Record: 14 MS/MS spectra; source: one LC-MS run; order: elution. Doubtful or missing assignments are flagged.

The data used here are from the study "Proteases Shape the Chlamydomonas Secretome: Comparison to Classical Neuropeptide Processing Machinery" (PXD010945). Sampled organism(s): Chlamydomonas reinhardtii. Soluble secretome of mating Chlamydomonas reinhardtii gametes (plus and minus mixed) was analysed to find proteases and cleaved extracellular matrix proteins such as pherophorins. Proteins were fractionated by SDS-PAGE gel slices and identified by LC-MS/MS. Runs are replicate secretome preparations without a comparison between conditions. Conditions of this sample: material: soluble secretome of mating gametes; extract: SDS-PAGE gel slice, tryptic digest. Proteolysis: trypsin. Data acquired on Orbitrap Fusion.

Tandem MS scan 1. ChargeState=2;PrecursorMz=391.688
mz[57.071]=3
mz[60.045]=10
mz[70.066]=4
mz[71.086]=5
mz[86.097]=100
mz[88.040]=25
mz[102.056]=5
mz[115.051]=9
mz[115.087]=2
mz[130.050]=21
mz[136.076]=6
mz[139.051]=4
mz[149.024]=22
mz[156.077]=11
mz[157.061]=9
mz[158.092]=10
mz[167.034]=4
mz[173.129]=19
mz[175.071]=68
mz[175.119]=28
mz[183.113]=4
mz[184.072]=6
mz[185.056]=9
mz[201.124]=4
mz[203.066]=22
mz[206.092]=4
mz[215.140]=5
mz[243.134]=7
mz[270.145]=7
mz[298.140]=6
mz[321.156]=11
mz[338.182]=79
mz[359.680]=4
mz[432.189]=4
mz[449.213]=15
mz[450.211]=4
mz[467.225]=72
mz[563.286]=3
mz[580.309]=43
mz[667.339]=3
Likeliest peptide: not identified

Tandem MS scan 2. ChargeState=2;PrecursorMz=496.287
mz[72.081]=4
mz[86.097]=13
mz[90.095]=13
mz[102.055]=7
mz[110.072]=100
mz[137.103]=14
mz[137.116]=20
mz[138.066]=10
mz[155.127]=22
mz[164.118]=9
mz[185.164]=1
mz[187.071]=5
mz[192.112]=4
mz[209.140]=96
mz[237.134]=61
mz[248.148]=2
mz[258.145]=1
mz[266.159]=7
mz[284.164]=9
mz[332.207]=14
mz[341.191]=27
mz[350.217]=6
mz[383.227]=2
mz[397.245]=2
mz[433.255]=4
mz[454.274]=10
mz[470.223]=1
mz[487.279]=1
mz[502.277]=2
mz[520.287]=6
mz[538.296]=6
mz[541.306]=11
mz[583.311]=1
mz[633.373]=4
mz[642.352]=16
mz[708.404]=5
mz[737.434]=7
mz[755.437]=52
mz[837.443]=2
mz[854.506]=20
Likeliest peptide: no reliable match

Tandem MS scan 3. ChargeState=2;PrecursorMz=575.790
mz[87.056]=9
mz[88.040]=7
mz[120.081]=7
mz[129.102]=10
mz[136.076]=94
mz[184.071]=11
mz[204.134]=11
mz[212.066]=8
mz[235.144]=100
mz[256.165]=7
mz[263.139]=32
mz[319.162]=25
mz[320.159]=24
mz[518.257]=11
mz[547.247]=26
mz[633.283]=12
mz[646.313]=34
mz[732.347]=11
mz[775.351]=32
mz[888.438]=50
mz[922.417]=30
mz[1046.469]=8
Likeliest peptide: no reliable match

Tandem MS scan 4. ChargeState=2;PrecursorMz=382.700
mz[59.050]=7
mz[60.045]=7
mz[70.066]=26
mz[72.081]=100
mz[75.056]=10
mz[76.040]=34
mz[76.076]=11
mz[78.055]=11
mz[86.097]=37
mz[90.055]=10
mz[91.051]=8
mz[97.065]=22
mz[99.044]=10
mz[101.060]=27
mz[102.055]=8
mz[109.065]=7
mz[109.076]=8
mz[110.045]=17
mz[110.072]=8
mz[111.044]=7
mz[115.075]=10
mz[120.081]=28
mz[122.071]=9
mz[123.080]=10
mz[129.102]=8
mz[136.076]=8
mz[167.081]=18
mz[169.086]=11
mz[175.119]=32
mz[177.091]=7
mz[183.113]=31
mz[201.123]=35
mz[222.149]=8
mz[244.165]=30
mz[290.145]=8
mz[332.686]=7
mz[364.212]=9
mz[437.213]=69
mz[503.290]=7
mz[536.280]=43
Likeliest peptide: no peptide assigned

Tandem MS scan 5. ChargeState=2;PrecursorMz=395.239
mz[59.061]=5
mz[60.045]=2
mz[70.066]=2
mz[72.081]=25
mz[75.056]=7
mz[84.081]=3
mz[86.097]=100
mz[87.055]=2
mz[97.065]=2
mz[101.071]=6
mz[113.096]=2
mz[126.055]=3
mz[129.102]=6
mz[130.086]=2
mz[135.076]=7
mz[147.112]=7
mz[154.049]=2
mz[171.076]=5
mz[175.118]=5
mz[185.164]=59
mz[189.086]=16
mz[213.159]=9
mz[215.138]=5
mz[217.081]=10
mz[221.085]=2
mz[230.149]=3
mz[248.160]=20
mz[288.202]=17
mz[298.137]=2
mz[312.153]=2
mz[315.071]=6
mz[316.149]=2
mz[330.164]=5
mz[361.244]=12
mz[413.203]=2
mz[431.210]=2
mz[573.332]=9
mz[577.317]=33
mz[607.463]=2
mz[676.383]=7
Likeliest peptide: LVTDLTK
Confidence in the match: 0.45
Other contenders: ISEVLTK, probability 0.30
Peak labels (best match): 147.112 is y1, 248.160 is y2, 361.244 is y3, 577.317 is y5, 676.383 is y6, 213.159 is b2, 129.102 is y1-H2O, 130.086 is y1-NH3, 230.149 is y2-H2O, 185.164 is a2, 189.086 is internal-TD-CO, 215.138 is internal-LT, 217.081 is internal-TD, 298.137 is internal-VTD-H2O, 312.153 is internal-TDL-H2O, 316.149 is internal-VTD, 330.164 is internal-TDL, 431.210 is internal-TDLT, 72.081 is imm V, 84.081 is imm K-NH3, 86.097 is imm L/I

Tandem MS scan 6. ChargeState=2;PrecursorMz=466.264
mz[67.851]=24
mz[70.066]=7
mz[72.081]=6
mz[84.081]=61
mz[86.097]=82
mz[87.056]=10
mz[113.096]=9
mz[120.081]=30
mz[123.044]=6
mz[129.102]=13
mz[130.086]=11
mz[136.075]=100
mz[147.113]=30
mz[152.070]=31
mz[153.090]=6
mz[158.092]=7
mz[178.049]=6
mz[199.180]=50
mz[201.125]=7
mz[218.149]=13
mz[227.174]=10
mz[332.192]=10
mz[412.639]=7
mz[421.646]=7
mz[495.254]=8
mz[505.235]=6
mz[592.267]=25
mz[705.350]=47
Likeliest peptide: no confident match

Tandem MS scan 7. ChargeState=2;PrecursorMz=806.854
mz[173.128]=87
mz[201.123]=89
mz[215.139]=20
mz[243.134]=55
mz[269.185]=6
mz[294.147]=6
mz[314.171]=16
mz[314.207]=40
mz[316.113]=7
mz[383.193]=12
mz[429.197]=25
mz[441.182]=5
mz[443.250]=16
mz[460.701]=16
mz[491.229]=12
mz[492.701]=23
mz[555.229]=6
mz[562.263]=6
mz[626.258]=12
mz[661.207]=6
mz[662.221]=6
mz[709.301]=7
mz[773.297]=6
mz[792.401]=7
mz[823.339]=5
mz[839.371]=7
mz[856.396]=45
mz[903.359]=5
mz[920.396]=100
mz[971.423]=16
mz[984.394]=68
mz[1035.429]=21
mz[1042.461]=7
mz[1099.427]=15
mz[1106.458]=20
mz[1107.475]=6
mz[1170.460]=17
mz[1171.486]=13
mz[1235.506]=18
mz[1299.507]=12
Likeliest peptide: not identified

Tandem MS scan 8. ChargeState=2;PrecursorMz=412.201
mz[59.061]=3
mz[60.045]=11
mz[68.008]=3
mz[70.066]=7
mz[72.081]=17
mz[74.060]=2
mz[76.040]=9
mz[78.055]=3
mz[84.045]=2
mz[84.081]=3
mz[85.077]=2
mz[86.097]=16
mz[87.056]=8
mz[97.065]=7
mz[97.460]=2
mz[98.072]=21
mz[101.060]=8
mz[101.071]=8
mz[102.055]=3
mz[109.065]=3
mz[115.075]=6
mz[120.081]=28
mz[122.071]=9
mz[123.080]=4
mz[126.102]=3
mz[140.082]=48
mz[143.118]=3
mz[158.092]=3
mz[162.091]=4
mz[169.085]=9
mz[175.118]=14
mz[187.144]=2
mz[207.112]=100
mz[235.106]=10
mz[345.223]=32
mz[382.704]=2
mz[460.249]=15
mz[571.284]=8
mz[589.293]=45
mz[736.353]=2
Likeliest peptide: SFEVADR
Confidence in the match: 0.75
Peak labels: 175.118 is y1, 460.249 is y4, 589.293 is y5, 736.353 is y6, 235.106 is b2, 158.092 is y1-NH3, 571.284 is y5-H2O, 60.045 is a1, 207.112 is a2, 72.081 is imm V, 84.045 is imm E-H2O, 102.055 is imm E, 120.081 is imm F

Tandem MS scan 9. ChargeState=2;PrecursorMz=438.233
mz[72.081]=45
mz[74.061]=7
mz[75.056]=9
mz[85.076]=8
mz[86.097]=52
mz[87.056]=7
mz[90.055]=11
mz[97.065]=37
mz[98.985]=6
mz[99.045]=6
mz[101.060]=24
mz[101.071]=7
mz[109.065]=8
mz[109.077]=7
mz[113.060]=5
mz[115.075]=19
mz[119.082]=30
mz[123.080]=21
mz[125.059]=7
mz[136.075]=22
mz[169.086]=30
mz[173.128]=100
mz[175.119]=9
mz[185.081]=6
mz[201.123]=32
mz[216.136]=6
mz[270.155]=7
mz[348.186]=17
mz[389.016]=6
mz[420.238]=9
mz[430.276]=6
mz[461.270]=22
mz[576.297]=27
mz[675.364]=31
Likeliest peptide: none found

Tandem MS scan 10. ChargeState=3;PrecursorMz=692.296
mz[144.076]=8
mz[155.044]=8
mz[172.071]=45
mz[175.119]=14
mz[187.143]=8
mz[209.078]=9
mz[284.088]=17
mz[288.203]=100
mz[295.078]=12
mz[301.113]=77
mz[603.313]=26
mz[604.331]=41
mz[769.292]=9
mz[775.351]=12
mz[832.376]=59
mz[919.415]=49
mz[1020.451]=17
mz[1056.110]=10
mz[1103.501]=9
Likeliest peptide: no confident match

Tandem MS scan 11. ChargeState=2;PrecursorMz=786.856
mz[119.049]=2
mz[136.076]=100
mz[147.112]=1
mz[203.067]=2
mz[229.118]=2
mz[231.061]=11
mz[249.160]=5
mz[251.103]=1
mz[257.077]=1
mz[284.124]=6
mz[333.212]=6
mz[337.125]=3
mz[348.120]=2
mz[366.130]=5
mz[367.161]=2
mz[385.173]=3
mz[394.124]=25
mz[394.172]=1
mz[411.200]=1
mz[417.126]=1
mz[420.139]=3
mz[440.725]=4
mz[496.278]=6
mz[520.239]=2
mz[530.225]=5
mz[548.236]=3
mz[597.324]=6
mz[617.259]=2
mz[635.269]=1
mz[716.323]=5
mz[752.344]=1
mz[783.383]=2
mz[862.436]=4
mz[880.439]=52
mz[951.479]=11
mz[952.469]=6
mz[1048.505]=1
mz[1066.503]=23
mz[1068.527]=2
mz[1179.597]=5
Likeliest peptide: unidentified

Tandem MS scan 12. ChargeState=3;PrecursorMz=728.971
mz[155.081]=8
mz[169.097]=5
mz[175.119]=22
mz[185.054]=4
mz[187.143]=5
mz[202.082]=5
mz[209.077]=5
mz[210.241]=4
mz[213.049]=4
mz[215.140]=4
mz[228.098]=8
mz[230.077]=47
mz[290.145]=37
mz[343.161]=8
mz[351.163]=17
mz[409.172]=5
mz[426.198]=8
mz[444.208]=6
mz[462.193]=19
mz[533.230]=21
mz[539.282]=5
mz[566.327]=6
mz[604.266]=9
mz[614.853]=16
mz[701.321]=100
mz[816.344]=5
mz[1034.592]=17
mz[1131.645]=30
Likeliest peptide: unassigned

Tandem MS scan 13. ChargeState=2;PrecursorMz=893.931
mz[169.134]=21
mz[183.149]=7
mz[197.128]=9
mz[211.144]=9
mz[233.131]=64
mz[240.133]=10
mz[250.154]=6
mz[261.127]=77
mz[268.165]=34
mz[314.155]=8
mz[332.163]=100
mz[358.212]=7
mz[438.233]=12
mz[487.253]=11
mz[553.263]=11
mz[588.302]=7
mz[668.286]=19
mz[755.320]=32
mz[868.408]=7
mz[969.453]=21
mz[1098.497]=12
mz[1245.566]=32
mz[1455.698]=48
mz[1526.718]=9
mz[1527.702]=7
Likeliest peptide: unknown

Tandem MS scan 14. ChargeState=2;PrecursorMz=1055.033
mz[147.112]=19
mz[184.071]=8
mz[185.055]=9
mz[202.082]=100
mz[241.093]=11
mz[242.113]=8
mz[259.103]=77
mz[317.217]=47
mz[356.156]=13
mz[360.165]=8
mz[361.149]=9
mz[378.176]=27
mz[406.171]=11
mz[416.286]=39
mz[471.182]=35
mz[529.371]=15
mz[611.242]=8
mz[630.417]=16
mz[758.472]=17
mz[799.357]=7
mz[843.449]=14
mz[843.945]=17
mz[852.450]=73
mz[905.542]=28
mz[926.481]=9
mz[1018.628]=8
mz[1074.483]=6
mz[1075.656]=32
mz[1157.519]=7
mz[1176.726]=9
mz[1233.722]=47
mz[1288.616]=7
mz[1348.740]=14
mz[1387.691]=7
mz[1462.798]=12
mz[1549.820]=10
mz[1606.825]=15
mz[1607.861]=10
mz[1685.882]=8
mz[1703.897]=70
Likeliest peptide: not identified